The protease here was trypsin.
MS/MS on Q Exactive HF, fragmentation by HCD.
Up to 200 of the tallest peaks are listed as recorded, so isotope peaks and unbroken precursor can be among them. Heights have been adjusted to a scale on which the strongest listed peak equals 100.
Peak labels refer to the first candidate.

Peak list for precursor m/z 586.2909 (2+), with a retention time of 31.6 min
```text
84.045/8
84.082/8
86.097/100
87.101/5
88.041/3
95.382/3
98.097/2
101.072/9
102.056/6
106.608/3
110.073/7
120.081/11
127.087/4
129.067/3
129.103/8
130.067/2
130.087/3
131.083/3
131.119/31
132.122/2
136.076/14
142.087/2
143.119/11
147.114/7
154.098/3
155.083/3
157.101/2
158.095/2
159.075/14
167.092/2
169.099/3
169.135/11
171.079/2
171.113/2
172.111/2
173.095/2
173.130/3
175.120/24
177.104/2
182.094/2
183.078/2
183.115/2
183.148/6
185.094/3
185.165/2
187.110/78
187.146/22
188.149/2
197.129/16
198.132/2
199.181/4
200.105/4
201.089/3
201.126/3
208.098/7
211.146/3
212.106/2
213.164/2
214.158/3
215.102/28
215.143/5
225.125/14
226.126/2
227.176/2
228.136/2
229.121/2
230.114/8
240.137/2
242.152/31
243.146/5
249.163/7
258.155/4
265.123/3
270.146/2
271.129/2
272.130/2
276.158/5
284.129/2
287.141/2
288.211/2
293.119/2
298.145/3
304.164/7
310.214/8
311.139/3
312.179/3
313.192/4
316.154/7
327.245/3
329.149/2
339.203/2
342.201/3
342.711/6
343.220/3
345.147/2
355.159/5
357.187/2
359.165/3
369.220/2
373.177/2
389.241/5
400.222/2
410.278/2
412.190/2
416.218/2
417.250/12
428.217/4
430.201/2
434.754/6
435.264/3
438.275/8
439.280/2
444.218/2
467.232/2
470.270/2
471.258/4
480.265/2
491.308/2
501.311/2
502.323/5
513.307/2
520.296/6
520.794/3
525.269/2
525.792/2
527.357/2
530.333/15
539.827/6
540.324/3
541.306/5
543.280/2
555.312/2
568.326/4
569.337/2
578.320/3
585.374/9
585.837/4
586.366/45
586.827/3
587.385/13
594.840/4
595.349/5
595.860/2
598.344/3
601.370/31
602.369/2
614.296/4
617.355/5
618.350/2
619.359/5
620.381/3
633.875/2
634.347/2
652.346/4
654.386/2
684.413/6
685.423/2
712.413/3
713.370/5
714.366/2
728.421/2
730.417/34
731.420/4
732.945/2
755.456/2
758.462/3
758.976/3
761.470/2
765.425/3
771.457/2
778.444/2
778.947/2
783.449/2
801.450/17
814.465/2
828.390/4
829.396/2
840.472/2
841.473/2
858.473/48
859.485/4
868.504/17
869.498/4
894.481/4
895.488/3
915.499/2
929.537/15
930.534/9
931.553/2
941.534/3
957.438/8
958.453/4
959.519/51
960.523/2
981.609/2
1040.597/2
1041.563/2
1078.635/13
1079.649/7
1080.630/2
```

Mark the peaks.
imm E-H2O (84.05), imm L/I (86.10), imm L/I isotope (87.10), imm D (88.04), imm E (102.06), imm F (120.08), imm Y (136.08), y1-NH3+ (158.10), y1+ (175.12), a2+ (187.15), a2+ isotope (188.15), b2-H2O+ (197.13), b2-H2O+ isotope (198.13), b2+ (215.14), y2-NH3+ (287.14), y2+ (304.16), y5++ (357.19), y3+ (467.23), y4+ (614.30), y5+ (713.37), y6+ (828.39), y6+ isotope (829.40), y7+ (957.44)

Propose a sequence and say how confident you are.
TLEDVFYER (0.99)

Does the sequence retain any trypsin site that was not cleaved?
No.

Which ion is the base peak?
At m/z 86.097: imm L/I, corresponding to the immonium ion of leucine or isoleucine.

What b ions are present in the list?
b2.

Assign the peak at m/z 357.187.
Ion: y5++. m/z: 357.187. Corresponds to the last 5 residues (VFYER), charge 2+.